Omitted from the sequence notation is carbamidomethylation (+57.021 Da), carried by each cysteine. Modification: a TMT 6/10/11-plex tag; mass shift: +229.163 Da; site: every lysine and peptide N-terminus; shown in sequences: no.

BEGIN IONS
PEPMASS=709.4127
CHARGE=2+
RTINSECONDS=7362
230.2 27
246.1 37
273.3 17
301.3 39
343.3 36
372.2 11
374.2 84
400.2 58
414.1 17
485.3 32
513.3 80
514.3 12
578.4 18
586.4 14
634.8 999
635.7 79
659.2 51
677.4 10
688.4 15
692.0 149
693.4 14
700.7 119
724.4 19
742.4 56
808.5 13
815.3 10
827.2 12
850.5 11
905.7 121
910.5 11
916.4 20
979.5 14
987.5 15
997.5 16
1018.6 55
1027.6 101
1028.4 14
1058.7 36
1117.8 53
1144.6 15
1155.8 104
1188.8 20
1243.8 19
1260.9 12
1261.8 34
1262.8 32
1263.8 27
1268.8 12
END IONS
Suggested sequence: AVLPNWSFVR [high, 99%]
Modified residues: only the fixed ones; Chemical formula: C65[13C]4H105N16[15N]O15; Calculated monoisotopic mass: 1416.8081 Da; Error: +2.0 ppm; Cleavages seen: 3 of 9; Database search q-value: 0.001; Precursor neutral mass: 1416.811 Da; Order not shown by the fragments: P4-R10
Identified fragments:
mz,ion
905.7,y7
700.7,precursor-18^2
513.3,b3
400.2,b2
1018.6,y8
1117.8,y9
301.3,b1
485.3,a3
514.3,b3+i

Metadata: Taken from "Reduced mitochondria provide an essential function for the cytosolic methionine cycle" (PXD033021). Sample source (organism): Paratrimastix pyriformis. The sample: material: cells; tmt channels: differential centrifugation subcellular fractions (LOPIT). enzyme=trypsin. Acquisition details: instrument Orbitrap Fusion, fragmentation CID. Fragment tolerance: 0.5 m/z.